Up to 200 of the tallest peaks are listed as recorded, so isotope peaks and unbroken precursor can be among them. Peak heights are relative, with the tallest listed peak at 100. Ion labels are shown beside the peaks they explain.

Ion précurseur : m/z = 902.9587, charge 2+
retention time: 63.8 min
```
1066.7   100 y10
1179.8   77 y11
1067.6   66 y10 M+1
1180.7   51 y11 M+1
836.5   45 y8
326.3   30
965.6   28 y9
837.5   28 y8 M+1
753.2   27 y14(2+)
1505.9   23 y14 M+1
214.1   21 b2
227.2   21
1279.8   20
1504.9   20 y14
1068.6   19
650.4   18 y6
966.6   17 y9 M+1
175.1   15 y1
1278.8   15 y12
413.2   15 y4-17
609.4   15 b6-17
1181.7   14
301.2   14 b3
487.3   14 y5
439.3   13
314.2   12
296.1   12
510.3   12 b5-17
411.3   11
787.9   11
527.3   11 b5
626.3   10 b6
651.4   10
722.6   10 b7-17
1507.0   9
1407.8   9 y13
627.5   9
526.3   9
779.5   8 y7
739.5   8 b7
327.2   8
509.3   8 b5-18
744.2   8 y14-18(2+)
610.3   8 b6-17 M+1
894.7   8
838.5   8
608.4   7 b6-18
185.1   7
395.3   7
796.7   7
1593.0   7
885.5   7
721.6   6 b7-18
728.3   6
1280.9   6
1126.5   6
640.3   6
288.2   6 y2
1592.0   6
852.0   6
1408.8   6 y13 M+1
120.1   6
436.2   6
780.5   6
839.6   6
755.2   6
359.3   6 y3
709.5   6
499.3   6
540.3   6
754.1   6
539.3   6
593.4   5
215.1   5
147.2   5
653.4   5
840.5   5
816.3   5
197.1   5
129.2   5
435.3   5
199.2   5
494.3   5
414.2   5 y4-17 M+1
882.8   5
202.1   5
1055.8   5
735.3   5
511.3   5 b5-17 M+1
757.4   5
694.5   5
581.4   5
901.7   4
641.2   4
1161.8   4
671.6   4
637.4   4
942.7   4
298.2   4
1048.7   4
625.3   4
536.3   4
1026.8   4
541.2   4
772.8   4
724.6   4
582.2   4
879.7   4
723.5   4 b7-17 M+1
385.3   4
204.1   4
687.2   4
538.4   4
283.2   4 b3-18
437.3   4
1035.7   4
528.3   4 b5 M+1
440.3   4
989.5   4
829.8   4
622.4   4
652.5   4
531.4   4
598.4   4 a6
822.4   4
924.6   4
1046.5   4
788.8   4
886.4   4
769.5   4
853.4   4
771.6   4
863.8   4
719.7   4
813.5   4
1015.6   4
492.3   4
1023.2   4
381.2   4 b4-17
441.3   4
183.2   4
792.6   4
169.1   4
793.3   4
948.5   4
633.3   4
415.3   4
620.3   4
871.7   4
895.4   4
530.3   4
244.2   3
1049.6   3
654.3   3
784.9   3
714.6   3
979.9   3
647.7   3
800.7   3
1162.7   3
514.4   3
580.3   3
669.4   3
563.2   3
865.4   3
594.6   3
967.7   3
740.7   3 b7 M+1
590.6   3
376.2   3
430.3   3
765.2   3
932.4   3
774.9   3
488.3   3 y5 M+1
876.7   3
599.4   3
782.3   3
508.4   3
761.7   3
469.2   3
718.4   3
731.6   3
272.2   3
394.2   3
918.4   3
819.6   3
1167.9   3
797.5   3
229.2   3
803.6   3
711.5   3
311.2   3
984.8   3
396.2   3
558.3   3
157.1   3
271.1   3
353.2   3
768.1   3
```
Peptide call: VNSPEVITEGEYGAALR (99%)
Theoretical neutral mass: 1803.9003 Da
Error: +1.4 ppm
Bond coverage: 14 of 16
Taxon: Toxoplasma gondii
Observed mass: 1803.903 Da
Residues whose order the peaks leave open: V1-N2, G13-A14

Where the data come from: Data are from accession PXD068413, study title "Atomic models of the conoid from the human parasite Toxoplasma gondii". The biological material was derived from Toxoplasma gondii. The sample was digested using trypsin. MS instrument: Orbitrap Eclipse. Fragment masses are of low resolution, good to about 0.5 m/z.